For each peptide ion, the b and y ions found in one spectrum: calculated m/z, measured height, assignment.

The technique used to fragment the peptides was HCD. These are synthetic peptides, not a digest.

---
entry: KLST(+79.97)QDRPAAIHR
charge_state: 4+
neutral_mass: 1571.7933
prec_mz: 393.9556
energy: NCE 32
mz_values: [156.593, 175.119, 213.135, 242.186, 248.653, 312.178, 332.698, 410.749, 425.262, 455.213, 468.262, 496.299, 532.291, 539.258, 567.336, 664.389, 666.314]
intensity_values: [17, 55, 7, 7, 2, 100, 7, 26, 27, 3, 39, 16, 46, 6, 9, 19, 3]
annotation: ["y2^2", "y1", "y3^2", "b2", "y4^2", "y2", "y6^2", "y7^2", "y3", "b7^2", "y8^2", "y4", "y9^2", "b9^2", "y5", "y6", "y11^2"]

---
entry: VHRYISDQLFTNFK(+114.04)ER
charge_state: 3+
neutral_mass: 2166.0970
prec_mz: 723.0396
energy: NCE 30
mz_values: [175.119, 237.135, 278.653, 304.162, 347.188, 378.711, 393.236, 404.209, 436.225, 454.733, 500.254, 528.267, 546.299, 556.299, 556.796, 630.330, 669.383, 680.854, 693.368, 807.411, 871.442, 908.458, 965.992, 999.501, 1055.527, 1112.585, 1168.611, 1259.653]
intensity_values: [12, 7, 3, 9, 3, 3, 3, 4, 27, 5, 100, 6, 22, 3, 47, 10, 9, 7, 26, 40, 43, 85, 4, 51, 69, 26, 16, 6]
annotation: ["y1", "b2", "b4^2", "y2", "y4^2", "b6^2", "b3", "y5^2", "b7^2", "y6^2", "b8^2", "y7^2", "y3", "b4", "b9^2", "b10^2", "b5", "b11^2", "y4", "y5", "b7", "y6", "y14^2", "b8", "y7", "b9", "y8", "b10"]

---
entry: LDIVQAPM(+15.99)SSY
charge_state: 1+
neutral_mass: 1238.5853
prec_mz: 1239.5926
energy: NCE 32
mz_values: [229.118, 342.202, 356.145, 441.271, 503.181, 569.329, 600.233, 640.366, 671.271]
intensity_values: [4, 12, 2, 5, 4, 3, 100, 7, 16]
annotation: ["b2", "b3", "y3", "b4", "y4", "b5", "y5", "b6", "y6"]

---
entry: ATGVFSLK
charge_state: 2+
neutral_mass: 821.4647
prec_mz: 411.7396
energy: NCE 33
mz_values: [147.113, 173.092, 230.114, 247.652, 260.197, 297.186, 347.229, 376.221, 494.297, 593.366, 650.387, 751.435]
intensity_values: [35, 34, 2, 1, 31, 1, 48, 3, 75, 21, 100, 20]
annotation: ["y1", "b2", "b3", "y4^2", "y2", "y5^2", "y3", "y7^2", "y4", "y5", "y6", "y7"]

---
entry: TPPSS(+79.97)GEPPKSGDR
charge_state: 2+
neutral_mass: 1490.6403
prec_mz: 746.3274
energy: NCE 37
mz_values: [175.119, 199.108, 378.704, 434.199, 555.235, 659.347, 695.804, 756.400, 942.464, 1109.462, 1293.547]
intensity_values: [22, 29, 18, 10, 6, 13, 21, 100, 16, 7, 7]
annotation: ["y1", "b2", "y7^2", "y4", "y10^2", "y6", "y13^2", "y7", "y9", "y10", "y12"]

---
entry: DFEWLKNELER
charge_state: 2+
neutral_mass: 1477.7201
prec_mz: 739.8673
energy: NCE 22
mz_values: [175.119, 263.103, 304.162, 392.145, 417.246, 544.298, 546.288, 578.225, 608.820, 660.331, 682.354, 691.309, 788.426, 901.510, 1062.489, 1087.589, 1216.632, 1304.616]
intensity_values: [18, 16, 5, 32, 10, 48, 7, 28, 36, 44, 100, 24, 50, 31, 3, 13, 2, 3]
annotation: ["y1", "b2", "y2", "b3", "y3", "y8^2", "y4", "b4", "y9^2", "y5", "y10^2", "b5", "y6", "y7", "b8", "y8", "y9", "b10"]

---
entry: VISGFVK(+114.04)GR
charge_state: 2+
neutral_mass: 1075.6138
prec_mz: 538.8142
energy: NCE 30
mz_values: [175.119, 213.160, 232.140, 300.192, 360.711, 389.222, 432.738, 474.278, 489.280, 504.282, 573.347, 720.415, 777.437, 864.469, 977.553]
intensity_values: [2, 17, 5, 3, 3, 1, 5, 10, 2, 1, 13, 6, 16, 100, 4]
annotation: ["y1", "b2", "y2", "b3", "y5^2", "y6^2", "y7^2", "y3", "y8^2", "b5", "y4", "y5", "y6", "y7", "y8"]